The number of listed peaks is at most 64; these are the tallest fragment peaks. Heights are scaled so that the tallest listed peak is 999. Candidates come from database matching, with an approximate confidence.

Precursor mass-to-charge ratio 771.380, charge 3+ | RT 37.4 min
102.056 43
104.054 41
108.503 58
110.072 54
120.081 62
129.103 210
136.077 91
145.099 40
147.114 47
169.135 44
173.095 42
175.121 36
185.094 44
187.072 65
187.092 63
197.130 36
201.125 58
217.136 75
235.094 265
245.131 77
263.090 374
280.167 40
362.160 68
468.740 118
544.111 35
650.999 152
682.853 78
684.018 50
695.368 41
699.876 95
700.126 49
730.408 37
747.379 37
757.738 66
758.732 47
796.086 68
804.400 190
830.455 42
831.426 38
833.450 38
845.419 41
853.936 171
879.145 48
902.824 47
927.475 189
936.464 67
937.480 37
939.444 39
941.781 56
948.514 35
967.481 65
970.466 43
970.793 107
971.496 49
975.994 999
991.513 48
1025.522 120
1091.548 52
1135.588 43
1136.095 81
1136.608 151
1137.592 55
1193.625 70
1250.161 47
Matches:
1) MMVPFVNETLVDFRQESNR (confidence 99%)
Modified residues: none
Theoretical neutral mass: 2311.1089 Da
Intensity explained: 60%
Bonds covered: 9 of 18
Neutral mass: 2311.118 Da
Fragment assignments:
102.056 43 immonium E
104.054 41 immonium M
108.503 58 unknown
110.072 54 unknown
120.081 62 immonium F
129.103 210 unknown
136.077 91 unknown
145.099 40 unknown
147.114 47 unknown
169.135 44 int(VP-CO)
173.095 42 unknown
175.121 36 y1+
185.094 44 unknown
187.072 65 unknown
187.092 63 unknown
197.130 36 int(VP)
201.125 58 unknown
217.136 75 int(PF-CO)
235.094 265 a2+
245.131 77 int(PF)
263.090 374 b2+
280.167 40 unknown
362.160 68 b3+
468.740 118 y7++
544.111 35 unknown
650.999 152 y16+++
682.853 78 y11++
684.018 50 y17+++
695.368 41 unknown
699.876 95 unknown
700.126 49 unknown
730.408 37 unknown
747.379 37 y12++
757.738 66 unknown
758.732 47 unknown
796.086 68 unknown
804.400 190 y13++
830.455 42 unknown
831.426 38 b14-H2O++
833.450 38 unknown
845.419 41 y14-NH3++
853.936 171 y14++
879.145 48 unknown
902.824 47 unknown
927.475 189 y15++
936.464 67 y7+
937.480 37 unknown
939.444 39 unknown
941.781 56 unknown
948.514 35 unknown
967.481 65 y16-NH3++
970.466 43 unknown
970.793 107 unknown
971.496 49 unknown
975.994 999 y16++
991.513 48 unknown
1025.522 120 y17++
1091.548 52 unknown
1135.588 43 unknown
1136.095 81 unknown
1136.608 151 unknown
1137.592 55 unknown
1193.625 70 unknown
1250.161 47 unknown

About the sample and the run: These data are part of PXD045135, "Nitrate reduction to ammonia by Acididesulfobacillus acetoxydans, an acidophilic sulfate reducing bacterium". The origin of the sample is Acididesulfobacillus acetoxydans. Recorded for this sample: strain: DSM 29876; material: cells; medium: anoxic basal medium with glycerol and yeast extract; time: mid-exponential phase; treatment: nitrate as electron acceptor (20 mM nitrate). Digestion enzyme: trypsin. Setup: Orbitrap Exploris 480, HCD.